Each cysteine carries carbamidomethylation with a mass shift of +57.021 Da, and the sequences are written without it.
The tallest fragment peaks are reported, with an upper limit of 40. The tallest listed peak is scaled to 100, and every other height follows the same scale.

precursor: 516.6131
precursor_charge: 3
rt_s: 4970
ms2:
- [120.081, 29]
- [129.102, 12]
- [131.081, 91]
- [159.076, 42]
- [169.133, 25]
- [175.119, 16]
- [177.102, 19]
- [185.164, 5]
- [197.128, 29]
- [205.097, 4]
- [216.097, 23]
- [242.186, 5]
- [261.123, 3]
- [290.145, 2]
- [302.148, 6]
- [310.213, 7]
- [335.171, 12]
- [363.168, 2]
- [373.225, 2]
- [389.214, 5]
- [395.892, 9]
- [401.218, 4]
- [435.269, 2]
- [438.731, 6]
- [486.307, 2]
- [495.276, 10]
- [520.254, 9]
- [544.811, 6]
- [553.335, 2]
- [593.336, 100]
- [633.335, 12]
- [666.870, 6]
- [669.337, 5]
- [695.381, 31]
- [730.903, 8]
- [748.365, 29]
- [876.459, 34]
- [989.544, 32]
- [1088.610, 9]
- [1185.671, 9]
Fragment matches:
| m/z | ion |
|---|---|
| 175.12 | y1 +R |
| 290.15 | y2 +D |
| 389.21 | y3 +V |
| 520.25 | y4 +M |
| 633.34 | y5 +L |
| 748.37 | y6 +D |
| 876.46 | y7 +K |
| 438.73 | y7 2+ |
| 989.54 | y8 +I |
| 495.28 | y8 2+ |
| 1088.61 | y9 +V |
| 544.81 | y9 2+ |
| 1185.67 | y10 +P |
| 593.34 | y10 2+ |
| 666.87 | y11 2+ +F |
| 695.38 | y12 2+ +G |
| 730.90 | y13 2+ +A |
| 159.08 | b2 +SA |
| 216.10 | b3 +G |
| 363.17 | b4 +F |
| 131.08 | a2 |
| 335.17 | a4 |
| 169.13 | int(PV-CO) |
| 177.10 | int(GF-CO) |
| 197.13 | int(PV) |
| 205.10 | int(GF) |
| 242.19 | int(IK) |
| 302.15 | int(GFP) |
| 310.21 | int(PVI) |
| 401.22 | int(GFPV) |
| 553.34 | int(PVIKD) |
| 120.08 | imm(F) |
Candidates:
1. SAGFPVIKDLMVDR, 99%
Modified residues: none; Monoisotopic mass: 1546.8177 Da; Share of listed intensity explained: 94%; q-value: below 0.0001; Observed mass: 1546.817 Da

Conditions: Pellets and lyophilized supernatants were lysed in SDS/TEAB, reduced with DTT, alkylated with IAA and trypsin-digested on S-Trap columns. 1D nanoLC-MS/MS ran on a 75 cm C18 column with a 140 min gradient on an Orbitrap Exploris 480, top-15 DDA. Proteolytic enzyme: trypsin. Instrument: Orbitrap Exploris 480, HCD.